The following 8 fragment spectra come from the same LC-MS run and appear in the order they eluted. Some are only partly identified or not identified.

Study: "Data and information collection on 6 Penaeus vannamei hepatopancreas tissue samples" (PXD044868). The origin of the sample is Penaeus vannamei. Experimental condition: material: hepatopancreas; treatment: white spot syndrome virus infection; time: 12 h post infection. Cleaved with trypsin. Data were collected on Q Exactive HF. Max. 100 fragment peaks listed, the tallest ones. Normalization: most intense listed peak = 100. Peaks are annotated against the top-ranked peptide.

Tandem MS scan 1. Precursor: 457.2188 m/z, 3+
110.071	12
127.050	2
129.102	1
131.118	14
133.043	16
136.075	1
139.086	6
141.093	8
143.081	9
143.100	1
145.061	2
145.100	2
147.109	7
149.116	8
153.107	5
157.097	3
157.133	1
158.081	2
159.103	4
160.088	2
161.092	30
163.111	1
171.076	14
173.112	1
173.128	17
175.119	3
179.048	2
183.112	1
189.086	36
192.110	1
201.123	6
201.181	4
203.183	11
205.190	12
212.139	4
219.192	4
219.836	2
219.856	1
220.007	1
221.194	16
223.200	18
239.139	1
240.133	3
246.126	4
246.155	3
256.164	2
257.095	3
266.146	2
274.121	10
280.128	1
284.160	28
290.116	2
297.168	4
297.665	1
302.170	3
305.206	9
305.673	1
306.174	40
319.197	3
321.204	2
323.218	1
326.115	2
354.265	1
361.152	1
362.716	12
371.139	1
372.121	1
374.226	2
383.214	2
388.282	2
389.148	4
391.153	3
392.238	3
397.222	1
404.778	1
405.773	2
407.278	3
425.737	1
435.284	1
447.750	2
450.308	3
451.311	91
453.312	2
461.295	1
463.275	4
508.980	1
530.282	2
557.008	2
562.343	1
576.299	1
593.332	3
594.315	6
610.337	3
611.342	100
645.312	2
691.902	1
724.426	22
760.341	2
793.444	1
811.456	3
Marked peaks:
ion	m/z
y1	175.119
y2	246.155
y3	383.214
y3 2+	192.110
y4	530.282
y5	645.312
y6	760.341
b1	392.238
b2	463.275
a2	435.284
immonium H	110.071
Peptide call: (itraq8)-SAM(ox)DDFHAR (0.65)

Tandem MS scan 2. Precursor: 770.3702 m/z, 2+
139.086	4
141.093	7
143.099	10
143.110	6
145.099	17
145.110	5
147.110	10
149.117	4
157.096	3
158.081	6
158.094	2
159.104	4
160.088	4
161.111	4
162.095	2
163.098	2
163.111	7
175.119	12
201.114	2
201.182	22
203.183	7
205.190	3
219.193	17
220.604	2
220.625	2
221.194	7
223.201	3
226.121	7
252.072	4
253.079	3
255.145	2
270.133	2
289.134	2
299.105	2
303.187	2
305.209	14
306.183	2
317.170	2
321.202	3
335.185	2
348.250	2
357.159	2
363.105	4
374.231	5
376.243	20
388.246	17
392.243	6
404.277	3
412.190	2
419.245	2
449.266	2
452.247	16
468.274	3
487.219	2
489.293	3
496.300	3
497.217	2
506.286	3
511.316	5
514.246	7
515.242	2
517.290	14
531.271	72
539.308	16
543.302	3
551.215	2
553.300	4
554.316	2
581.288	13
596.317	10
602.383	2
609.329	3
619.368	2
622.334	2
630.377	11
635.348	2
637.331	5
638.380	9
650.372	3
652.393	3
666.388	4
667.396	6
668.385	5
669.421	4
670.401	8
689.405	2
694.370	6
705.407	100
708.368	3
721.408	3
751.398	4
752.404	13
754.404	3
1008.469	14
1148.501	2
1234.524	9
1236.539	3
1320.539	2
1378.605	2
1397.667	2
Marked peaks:
ion	m/z
y1	175.119
y4	531.271
b1	392.243
b2	449.266
b3	506.286
b4	637.331
b5	708.368
b8	1008.469
y1-NH3	158.094
y2-NH3	289.134
y4-NH3	514.246
a4	609.329
Peptide call: (itraq8)-SGGMAQGDPQMR with an M+1 precursor (0.99)

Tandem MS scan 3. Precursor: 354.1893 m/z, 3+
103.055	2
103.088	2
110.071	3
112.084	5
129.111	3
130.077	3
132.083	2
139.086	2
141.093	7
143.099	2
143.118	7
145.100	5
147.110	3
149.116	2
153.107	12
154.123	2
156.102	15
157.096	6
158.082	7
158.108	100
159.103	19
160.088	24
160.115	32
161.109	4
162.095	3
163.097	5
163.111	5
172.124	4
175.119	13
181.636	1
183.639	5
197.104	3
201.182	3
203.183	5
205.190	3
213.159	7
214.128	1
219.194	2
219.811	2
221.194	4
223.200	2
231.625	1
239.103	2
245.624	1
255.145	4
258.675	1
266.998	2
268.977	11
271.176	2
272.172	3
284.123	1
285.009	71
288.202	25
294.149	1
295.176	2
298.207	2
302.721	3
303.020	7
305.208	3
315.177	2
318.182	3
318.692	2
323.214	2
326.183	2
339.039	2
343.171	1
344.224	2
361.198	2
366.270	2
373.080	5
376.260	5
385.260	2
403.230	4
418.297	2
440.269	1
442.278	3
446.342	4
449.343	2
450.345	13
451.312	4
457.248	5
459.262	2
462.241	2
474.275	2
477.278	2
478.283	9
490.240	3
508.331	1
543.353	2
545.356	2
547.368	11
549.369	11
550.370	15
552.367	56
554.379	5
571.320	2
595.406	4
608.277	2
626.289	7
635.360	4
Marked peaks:
ion	m/z
y1	175.119
y2	288.202
y3	403.230
y5	571.320
y8 2+	457.248
b3	361.198
b4	490.240
b4 2+	245.624
b5 2+	294.149
y2-NH3	271.176
Peptide call: FGREPADLR (0.90)

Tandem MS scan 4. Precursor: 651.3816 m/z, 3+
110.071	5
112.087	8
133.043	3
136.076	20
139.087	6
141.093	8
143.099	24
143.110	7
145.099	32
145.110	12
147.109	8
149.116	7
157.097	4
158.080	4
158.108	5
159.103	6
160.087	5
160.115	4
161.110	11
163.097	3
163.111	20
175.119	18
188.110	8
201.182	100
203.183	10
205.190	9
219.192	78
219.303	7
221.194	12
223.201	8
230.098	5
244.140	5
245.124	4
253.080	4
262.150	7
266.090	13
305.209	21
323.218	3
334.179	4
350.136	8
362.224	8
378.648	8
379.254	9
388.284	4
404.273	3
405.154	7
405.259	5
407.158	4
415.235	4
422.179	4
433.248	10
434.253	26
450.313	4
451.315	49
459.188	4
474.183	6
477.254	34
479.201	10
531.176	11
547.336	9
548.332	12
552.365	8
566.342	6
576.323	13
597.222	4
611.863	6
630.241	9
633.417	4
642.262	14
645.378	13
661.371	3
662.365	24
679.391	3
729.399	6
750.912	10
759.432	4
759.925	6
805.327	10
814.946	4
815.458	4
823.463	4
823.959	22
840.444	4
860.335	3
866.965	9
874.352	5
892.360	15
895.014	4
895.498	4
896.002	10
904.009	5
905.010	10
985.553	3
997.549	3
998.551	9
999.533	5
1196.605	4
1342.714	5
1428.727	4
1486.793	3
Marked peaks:
ion	m/z
y1	451.315
y2	566.342
y3	729.399
y5 2+	645.378
y7 2+	759.432
b1	434.253
b2	547.336
b3	662.365
b5 2+	611.863
b7 2+	750.912
y2-H2O	548.332
y4-NH3	840.444
immonium Y	136.076
cleaved tag	305.209
Peptide call: (itraq8)-ELDK(itraq8)QYDK(itraq8) with an M+1 precursor (0.99)

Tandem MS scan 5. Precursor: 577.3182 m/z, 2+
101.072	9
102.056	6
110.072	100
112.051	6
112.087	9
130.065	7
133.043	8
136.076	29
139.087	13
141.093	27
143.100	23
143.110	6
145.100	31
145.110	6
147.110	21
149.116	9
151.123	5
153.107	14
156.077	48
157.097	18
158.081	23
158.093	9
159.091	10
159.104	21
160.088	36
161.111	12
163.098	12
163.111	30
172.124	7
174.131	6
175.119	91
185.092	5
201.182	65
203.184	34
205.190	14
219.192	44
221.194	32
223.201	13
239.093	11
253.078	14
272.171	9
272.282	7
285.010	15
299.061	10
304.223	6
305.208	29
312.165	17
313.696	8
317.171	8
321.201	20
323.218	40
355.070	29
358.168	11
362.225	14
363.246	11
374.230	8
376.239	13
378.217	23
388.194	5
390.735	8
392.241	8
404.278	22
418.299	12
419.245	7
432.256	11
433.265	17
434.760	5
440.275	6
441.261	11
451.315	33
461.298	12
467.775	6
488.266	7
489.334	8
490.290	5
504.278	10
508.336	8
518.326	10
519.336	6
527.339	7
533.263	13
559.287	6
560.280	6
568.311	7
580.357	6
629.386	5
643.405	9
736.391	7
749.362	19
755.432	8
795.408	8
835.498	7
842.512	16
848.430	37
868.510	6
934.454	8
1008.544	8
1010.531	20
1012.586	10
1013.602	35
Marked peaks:
ion	m/z
y1	175.119
y4	504.278
y6	749.362
b1	404.278
b2	518.326
b4	736.391
y1-NH3	158.093
p-NH3 2+	568.311
immonium E	102.056
immonium R-NH3	112.087
Peptide call: (itraq8)-VNMSLER with an M+1 precursor (0.70)

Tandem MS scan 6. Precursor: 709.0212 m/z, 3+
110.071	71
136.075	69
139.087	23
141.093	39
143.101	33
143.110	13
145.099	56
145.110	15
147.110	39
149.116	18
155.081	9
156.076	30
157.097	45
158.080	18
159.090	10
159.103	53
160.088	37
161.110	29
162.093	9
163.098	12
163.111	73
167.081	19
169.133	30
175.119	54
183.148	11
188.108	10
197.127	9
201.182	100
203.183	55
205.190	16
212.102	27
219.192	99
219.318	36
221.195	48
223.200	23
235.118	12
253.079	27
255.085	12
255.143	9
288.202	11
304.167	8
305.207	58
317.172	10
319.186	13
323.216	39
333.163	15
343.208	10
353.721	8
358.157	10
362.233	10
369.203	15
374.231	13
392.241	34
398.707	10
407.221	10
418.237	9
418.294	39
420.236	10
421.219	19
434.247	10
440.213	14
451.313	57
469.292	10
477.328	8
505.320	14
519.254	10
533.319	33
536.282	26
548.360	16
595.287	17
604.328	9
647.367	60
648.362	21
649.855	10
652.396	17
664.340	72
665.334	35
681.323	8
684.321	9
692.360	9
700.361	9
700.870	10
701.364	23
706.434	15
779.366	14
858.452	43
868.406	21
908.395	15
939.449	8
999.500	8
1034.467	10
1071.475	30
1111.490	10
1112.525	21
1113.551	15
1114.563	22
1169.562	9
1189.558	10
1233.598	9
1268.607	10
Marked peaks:
ion	m/z
y1	175.119
y4	536.282
y5	664.340
y6	779.366
y7	908.395
y8	1071.475
b1	418.294
b2	533.319
b3	647.367
b5	858.452
y3-H2O	421.219
y4-NH3	519.254
a2	505.320
immonium Y	136.075
Peptide call: (itraq8)-IDNPNPVYEN(deam)QPYTR (0.98)

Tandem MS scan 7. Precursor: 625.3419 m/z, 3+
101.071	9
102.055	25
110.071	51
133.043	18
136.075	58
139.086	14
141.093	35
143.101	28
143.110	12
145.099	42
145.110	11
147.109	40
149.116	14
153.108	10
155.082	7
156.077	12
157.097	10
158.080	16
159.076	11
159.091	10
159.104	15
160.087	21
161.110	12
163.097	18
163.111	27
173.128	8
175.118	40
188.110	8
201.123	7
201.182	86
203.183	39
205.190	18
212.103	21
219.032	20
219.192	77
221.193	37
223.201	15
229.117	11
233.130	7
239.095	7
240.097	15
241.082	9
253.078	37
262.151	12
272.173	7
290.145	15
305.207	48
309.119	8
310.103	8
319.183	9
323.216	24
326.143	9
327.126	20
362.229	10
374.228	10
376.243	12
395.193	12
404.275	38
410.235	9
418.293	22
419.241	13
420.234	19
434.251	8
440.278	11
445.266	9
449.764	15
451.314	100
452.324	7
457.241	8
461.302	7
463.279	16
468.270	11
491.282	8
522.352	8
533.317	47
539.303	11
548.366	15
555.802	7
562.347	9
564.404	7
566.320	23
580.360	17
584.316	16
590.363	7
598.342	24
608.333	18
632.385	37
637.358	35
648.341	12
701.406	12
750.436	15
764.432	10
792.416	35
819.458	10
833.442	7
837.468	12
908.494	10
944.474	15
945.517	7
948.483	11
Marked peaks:
ion	m/z
y1	451.314
y2	580.360
b2	566.320
b3	637.358
b4	750.436
b5	837.468
b6	908.494
y2-H2O	562.347
y5-H2O	948.483
b5-H2O	819.458
immonium Q	101.071
immonium E	102.055
Peptide call: (itraq8)-FNALSAEEQEK(itraq8) (0.90)

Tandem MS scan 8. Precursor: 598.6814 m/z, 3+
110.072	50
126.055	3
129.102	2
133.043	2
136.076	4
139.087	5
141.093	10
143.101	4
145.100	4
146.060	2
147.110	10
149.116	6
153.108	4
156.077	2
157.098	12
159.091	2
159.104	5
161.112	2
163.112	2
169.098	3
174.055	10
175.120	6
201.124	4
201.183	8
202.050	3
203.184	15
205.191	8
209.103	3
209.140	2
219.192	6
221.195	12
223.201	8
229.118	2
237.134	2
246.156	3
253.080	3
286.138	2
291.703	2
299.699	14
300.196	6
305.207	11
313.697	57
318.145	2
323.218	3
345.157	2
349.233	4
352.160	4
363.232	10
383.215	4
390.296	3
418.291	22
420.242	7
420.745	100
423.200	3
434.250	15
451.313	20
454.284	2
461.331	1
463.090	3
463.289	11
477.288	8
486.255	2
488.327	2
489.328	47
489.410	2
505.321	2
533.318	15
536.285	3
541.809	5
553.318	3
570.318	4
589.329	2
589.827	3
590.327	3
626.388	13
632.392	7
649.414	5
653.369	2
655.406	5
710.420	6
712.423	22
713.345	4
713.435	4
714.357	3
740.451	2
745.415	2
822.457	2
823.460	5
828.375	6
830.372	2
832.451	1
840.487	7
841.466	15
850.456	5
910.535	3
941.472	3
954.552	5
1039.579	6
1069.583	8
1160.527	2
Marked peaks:
ion	m/z
y1	451.313
y2 2+	299.699
y3	655.406
y4	712.423
y5	841.466
y6	954.552
y7	1069.583
b1	418.291
b2	489.328
b3	626.388
b3 2+	313.697
b4 2+	363.232
b5	840.487
b5 2+	420.745
b6 2+	477.288
b7 2+	541.809
b8 2+	570.318
y5-H2O	823.460
b5-H2O	822.457
b9-H2O 2+	589.827
a1	390.296
a2	461.331
internal-DI-CO	201.124
internal-AH	209.103
internal-HV-CO	209.140
internal-DI	229.118
internal-HV	237.134
internal-HVD	352.160
immonium H	110.072
b9-H2O 2+ 13C	590.327
Peptide call: (itraq8)-IAHVDIEGGFK(itraq8) (0.99)